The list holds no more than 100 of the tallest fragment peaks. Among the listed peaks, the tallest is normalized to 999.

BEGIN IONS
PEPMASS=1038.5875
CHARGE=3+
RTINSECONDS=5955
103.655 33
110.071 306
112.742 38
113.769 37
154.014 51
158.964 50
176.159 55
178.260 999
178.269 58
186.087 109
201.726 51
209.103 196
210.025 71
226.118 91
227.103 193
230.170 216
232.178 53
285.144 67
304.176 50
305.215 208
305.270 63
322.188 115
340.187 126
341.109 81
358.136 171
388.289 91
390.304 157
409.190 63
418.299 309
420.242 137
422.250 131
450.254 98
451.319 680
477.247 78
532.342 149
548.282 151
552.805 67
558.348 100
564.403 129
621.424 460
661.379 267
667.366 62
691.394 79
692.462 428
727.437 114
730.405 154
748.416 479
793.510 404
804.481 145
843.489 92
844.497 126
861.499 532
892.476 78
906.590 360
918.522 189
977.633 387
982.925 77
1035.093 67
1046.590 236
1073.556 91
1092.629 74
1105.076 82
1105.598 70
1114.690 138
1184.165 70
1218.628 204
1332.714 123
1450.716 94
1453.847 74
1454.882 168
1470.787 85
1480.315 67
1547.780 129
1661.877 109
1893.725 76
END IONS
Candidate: (tmtpro)-INESIGQGDLSELPELHALTAGLK(tmtpro) (prob. 0.99)
Modified residues: a TMTpro tag on the N-terminus and a TMTpro tag on K24
Molecular formula: C125[13C]14H231N31[15N]4O44
Stretches of unproven order: G8-D9, L10-E12, P14-L16
Ion assignments: 110.07 is imm H | 186.09 is int. GQ | 209.10 is int. HA | 227.10 is int. PE | 305.22 is intact tag | 322.19 is int. LHA | 340.19 is int. ELP | 358.14 is int. GQGD | 390.30 is a1 | 418.30 is b1 | 451.32 is y1 | 477.25 is int. PELH | 532.34 is b2 | 548.28 is int. PELHA | 564.40 is y2 | 621.42 is y3 | 661.38 is b3 | 692.46 is y4 | 727.44 is y11^2 | 730.41 is b4-H2O | 748.42 is b4 | 793.51 is y5 | 843.49 is b5-H2O | 861.50 is b5 | 906.59 is y6 | 918.52 is b6 | 977.63 is y7 | 1046.59 is b7 | 1114.69 is y8 | 1218.63 is b9 | 1547.78 is b12

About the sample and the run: Sample origin: Mus musculus. Sample details: material: heart. The digest was prepared with trypsin. Peptides were fragmented with HCD and the spectra were recorded on Orbitrap Fusion Lumos.